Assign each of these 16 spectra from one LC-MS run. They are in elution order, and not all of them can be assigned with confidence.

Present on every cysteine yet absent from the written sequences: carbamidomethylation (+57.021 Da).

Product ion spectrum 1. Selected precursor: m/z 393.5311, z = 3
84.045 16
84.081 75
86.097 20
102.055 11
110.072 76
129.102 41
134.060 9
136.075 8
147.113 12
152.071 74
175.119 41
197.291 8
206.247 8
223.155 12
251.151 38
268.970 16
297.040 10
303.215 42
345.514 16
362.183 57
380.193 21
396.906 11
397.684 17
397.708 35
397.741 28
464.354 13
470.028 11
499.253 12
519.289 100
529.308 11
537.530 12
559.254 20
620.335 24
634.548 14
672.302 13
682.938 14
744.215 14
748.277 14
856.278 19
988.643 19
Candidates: no reliable match

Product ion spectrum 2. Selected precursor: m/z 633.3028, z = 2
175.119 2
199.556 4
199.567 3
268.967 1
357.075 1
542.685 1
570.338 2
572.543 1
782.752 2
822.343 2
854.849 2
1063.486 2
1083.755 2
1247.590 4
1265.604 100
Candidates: no confident match

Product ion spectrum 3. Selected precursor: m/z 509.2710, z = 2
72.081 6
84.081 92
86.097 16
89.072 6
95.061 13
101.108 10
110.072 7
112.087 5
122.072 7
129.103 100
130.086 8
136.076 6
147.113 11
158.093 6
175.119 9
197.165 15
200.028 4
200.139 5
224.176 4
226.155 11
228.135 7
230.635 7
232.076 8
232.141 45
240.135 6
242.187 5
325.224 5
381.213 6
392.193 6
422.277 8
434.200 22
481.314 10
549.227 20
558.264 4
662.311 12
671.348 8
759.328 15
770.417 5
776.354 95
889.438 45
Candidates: {"KLEDTAQGR": "tentative", "KELDTAQGR": "speculative"}
Peak identities for the leading candidate:
175.12 y1
232.14 y2
776.35 y7
889.44 y8
242.19 b2
158.09 y1-NH3
759.33 y7-NH3
224.18 b2-H2O
101.11 a1
84.08 Imm-K-NH3
86.10 Imm-L/I
112.09 Imm-R-NH3

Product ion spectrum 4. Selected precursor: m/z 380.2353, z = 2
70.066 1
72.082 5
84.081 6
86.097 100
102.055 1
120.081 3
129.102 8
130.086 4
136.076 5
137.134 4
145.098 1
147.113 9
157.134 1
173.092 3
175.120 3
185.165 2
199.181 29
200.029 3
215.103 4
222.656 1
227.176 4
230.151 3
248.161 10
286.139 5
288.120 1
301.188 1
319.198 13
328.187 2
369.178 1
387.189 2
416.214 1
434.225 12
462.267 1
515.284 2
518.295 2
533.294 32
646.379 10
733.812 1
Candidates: {"IIVDATK": "firm"}
Precursor mass error: +2.9 ppm; Bond coverage: 6 of 6; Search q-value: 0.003
Peak identities:
147.11 y1
248.16 y2
319.20 y3
434.23 y4
533.29 y5
646.38 y6
227.18 b2
129.10 y1-H2O
130.09 y1-NH3
230.15 y2-H2O
301.19 y3-H2O
416.21 y4-H2O
515.28 y5-H2O
199.18 a2
145.10 int(AT-CO)
173.09 int(AT)
215.10 int(VD)
286.14 int(VDA)
288.12 int(DAT)
328.19 int(IVD)
387.19 int(VDAT)
72.08 Imm-V
84.08 Imm-K-NH3
86.10 Imm-L/I

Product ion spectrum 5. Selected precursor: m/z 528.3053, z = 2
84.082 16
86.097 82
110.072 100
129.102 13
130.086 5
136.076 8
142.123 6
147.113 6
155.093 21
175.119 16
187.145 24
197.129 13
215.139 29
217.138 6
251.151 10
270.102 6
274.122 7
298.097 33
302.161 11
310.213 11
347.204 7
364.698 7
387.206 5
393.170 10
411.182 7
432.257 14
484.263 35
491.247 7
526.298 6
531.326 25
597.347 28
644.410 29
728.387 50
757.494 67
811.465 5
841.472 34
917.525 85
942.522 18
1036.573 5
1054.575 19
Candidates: unassigned

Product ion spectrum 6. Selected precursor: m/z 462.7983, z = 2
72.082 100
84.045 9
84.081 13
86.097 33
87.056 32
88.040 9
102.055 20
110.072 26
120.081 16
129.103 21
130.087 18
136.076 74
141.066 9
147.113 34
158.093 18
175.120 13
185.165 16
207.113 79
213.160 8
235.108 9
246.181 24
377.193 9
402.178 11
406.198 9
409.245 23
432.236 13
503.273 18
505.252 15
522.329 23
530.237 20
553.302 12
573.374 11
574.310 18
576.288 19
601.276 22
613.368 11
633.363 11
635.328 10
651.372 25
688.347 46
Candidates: {"VLVPNVVGK": "tentative"}
Peak identities:
147.11 y1
613.37 y6
213.16 b2
129.10 y1-H2O
130.09 y1-NH3
185.17 a2
72.08 Imm-V
84.08 Imm-K-NH3
86.10 Imm-L/I
87.06 Imm-N
Another precursor seems to contribute: NALHAGAVELYVK, 3+, precursor 462.26. Ions: y2 246.18, y3 409.25, y4 522.33, b7 635.33, y5 651.37

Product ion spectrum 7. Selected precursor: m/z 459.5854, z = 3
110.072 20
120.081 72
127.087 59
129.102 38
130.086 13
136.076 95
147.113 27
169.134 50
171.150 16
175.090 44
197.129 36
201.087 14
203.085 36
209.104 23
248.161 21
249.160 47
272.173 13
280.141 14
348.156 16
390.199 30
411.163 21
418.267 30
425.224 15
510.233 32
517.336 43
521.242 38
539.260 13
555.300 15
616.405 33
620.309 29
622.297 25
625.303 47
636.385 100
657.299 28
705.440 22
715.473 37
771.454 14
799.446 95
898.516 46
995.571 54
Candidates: {"AHASTATIAKFMK": "fair"}
Peak identities:
147.11 y1
425.22 y3
209.10 b2
280.14 b3
539.26 b6
129.10 y1-H2O
130.09 y1-NH3
622.30 b7-H2O
110.07 Imm-H
120.08 Imm-F
Another precursor seems to contribute: AMVVVGLTK, 2+, precursor 459.28. Ions: b2 203.09, y2 248.16, y4 418.27, y5 517.34, y6 616.41, y7 715.47

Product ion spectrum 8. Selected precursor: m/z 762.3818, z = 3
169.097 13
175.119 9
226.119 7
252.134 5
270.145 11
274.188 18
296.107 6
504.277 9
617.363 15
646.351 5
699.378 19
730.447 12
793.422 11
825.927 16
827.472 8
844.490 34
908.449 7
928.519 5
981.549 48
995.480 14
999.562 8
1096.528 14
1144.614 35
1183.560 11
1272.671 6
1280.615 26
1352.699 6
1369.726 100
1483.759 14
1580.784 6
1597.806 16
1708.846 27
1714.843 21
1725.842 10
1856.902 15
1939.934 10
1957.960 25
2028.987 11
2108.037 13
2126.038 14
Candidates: {"GTPATMQNNPQYHNIITEVR as its M+1 isotope": "good"}
Bond coverage: 16 of 19
Peak identities:
175.12 y1
274.19 y2
504.28 y4
617.36 y5
730.45 y6
844.49 y7
981.55 y8
1144.61 y9
1272.67 y10
1369.73 y11
1483.76 y12
1597.81 y13
1856.90 y15
1957.96 y16
2028.99 y17
2126.04 y18
1352.70 y11-NH3
1580.78 y13-NH3
1708.85 y14-NH3
1939.93 y16-H2O
2108.04 y18-H2O
169.10 int(PA)
226.12 int(PQ)
252.13 int(TPA-H2O)
270.15 int(TPA)

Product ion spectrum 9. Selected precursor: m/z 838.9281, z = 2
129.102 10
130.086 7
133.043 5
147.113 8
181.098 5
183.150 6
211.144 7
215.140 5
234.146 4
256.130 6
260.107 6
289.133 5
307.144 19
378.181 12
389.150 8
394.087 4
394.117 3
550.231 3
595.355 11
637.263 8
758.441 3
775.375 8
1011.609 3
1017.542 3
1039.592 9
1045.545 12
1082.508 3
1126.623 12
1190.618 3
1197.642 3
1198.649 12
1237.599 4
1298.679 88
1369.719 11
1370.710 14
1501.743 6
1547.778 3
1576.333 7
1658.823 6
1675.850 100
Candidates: no reliable match

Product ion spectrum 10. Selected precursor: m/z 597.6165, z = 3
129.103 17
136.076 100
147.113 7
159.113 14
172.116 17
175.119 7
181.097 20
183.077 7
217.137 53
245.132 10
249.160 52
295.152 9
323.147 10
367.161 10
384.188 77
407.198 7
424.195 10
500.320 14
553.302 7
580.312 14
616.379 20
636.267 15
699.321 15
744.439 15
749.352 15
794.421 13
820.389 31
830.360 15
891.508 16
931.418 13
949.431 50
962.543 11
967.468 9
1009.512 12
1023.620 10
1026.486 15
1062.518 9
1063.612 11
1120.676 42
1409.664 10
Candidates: not identified
A peptide near this m/z would explain some peaks: MLEALNDMEK, 2+, precursor 597.28. Ions: y1 147.11, b2 245.13, y3 407.20, y5 636.27, y6 749.35, y7 820.39, y8 949.43, y9 1062.52

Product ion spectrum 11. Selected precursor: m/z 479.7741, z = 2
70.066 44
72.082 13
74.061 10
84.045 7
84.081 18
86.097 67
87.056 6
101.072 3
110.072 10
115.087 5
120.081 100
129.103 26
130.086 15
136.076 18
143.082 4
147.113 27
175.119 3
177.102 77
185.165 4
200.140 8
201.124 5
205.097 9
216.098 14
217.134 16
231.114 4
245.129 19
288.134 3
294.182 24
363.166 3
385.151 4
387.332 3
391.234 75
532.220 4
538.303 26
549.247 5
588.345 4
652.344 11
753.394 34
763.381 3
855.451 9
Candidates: none found

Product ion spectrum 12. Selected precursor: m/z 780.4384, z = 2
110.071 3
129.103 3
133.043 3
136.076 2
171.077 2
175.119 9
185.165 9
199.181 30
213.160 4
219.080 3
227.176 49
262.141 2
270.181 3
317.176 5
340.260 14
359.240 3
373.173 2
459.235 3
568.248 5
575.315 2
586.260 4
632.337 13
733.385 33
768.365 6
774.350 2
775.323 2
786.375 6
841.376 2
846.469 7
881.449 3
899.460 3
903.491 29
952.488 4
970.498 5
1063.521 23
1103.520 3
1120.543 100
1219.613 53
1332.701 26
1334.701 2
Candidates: none found
A peptide near this m/z would explain some peaks: IIIVGCGITGSELAR, 2+, precursor 779.94. Ions: y1 175.12, b2 227.18, b3 340.26, y3 359.24, y5 575.32, y6 632.34, y7 733.39, y8 846.47, y9 903.49, y10 1063.52, y11 1120.54, y12 1219.61, y13 1332.70

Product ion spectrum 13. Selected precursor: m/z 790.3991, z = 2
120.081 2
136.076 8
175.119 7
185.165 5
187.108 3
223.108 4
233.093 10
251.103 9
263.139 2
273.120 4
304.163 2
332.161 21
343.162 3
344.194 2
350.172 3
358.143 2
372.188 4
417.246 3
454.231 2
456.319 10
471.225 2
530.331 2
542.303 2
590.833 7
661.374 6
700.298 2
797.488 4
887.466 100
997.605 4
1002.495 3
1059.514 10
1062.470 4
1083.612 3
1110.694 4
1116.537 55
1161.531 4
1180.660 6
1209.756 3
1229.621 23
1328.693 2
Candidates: no peptide assigned
A peptide near this m/z would explain some peaks: TGNVVITVGGGGIPVIK, 2+, precursor 790.97. Ions: b3 273.12, b4 372.19, y4 456.32, y9 797.49, y11 997.61, y12 1110.69, y13 1209.76

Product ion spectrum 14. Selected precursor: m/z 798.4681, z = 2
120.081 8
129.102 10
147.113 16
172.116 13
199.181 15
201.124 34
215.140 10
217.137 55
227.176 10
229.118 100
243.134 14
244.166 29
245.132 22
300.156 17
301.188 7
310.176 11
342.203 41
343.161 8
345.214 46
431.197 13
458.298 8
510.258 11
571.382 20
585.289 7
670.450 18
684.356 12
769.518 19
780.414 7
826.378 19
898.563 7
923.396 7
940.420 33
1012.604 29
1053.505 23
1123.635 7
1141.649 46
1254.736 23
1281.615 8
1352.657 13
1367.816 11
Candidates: none found
A peptide near this m/z would explain some peaks: MIADLLNGMQAEYK, 2+, precursor 798.89. Ions: y1 147.11, b2 245.13, y2 310.18, b4 431.20, y4 510.26, y7 826.38, y8 940.42, y9 1053.51, y11 1281.62, y12 1352.66

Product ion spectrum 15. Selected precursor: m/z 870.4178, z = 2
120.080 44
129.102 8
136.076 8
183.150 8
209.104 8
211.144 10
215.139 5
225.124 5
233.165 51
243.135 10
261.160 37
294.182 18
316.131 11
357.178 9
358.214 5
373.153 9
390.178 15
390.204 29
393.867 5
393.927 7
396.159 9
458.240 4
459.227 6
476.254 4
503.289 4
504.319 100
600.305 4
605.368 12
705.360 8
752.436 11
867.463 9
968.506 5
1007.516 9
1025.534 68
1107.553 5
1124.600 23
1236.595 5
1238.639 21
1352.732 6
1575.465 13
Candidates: no peptide assigned
A peptide near this m/z would explain some peaks: FLELNVGTDFTPLFK, 2+, precursor 870.97. Ions: b2 261.16, y2 294.18, b3 390.20, b4 503.29, y4 504.32, y5 605.37, y6 752.44, y7 867.46, y8 968.51, y9 1025.53, y10 1124.60, y11 1238.64

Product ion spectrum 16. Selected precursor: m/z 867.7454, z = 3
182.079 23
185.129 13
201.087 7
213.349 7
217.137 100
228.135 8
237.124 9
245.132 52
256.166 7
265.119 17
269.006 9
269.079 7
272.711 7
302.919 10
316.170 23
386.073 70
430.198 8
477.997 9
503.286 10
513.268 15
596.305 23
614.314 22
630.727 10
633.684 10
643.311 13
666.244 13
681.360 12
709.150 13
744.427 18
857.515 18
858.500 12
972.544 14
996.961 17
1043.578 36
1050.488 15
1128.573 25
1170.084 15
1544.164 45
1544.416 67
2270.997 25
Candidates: none found

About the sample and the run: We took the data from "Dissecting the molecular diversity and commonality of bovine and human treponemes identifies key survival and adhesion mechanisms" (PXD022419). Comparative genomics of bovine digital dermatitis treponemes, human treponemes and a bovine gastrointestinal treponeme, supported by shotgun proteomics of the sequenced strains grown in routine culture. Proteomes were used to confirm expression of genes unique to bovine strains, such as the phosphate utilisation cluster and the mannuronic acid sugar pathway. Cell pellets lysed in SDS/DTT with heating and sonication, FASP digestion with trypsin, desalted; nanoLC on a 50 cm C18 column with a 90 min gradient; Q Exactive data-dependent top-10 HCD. Sample details: organism: Treponema phagedenis; material: cell pellet. Proteins were subjected to digestion with trypsin. Instrument: Q Exactive.